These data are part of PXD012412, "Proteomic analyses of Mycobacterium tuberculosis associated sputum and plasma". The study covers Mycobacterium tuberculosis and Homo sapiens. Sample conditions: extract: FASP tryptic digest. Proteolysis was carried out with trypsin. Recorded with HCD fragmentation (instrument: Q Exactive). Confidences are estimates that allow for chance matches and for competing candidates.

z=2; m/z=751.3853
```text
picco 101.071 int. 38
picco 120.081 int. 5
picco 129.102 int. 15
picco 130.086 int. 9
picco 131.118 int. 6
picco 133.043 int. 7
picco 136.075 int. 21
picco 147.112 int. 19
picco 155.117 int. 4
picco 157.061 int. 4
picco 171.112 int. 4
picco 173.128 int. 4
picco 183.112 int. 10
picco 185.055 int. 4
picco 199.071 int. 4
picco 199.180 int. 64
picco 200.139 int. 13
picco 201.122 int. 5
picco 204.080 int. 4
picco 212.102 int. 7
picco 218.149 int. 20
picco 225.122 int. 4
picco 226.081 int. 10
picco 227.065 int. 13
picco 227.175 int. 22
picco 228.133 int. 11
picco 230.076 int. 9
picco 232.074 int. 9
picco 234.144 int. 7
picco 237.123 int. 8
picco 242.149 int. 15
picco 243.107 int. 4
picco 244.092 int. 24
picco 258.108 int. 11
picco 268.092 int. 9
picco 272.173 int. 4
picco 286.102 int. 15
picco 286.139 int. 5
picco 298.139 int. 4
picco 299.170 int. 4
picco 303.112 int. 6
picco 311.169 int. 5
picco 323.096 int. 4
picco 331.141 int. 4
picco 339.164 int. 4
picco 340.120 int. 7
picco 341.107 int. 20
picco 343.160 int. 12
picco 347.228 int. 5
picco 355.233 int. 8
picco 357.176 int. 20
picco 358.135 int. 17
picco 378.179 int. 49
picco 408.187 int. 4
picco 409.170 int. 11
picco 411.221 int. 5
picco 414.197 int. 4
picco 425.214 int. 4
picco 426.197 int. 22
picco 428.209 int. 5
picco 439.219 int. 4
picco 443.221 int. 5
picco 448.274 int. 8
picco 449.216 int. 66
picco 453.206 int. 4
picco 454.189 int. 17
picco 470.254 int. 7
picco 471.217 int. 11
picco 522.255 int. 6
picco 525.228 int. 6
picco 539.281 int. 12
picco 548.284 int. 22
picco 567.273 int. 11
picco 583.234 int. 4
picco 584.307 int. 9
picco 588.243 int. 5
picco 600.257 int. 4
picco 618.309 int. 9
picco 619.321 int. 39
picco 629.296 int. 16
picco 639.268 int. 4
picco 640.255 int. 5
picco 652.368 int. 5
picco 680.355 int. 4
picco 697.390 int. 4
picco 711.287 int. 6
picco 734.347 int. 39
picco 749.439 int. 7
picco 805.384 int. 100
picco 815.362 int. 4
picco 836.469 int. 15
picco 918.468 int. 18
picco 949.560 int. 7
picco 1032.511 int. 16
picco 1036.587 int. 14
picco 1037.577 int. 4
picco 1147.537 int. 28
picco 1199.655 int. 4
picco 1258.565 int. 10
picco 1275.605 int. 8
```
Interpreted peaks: 805.384 y8, 449.216 y4, 199.180 a2, 378.179 y3, 734.347 y7, 619.321 y6, 101.071 imm Q, 1147.537 y11, 244.092 QD internal, 548.284 y5, 227.175 b2, 218.149 y2, 357.176 LQD internal, 147.112 y1, 918.468 y9, 358.135 QDN internal, 629.296 y12-H2O++, 1032.511 y10, 242.149 LQ internal, 129.102 y1-H2O, 200.139 y2-H2O, 343.160 DNI internal, 258.108 ADA internal, 471.217 LQDN internal, 567.273 b5-NH3, 228.133 NI internal, 1258.565 y12-NH3, 130.086 y1-NH3, 230.076 DN internal, 232.074 AC[Carbamidomethyl] internal, 584.307 b5, 1275.605 y12, 355.233 b3, 133.043 imm C(cam), 303.112 AC[Carbamidomethyl]A internal, 201.122 y2-NH3, 286.139 DAV internal, 204.080 AC[Carbamidomethyl]-CO internal, 697.390 b6, 414.197 DNIA internal, 331.141 VAC[Carbamidomethyl] internal, 171.112 AV internal, 680.355 b6-NH3, 299.170 NIA internal
Peptide candidates:
#1 LLQDNIADAVAC[Carbamidomethyl]AK | 99%
Mods: carbamidomethylation on C12 | Molecular formula: C63H108N18O22S | Theoretical neutral mass: 1500.7606 Da | Share of listed intensity explained: 67% | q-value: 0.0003 | Species: Homo sapiens | Precursor neutral mass: 1500.756 Da | Stretches of unproven order: none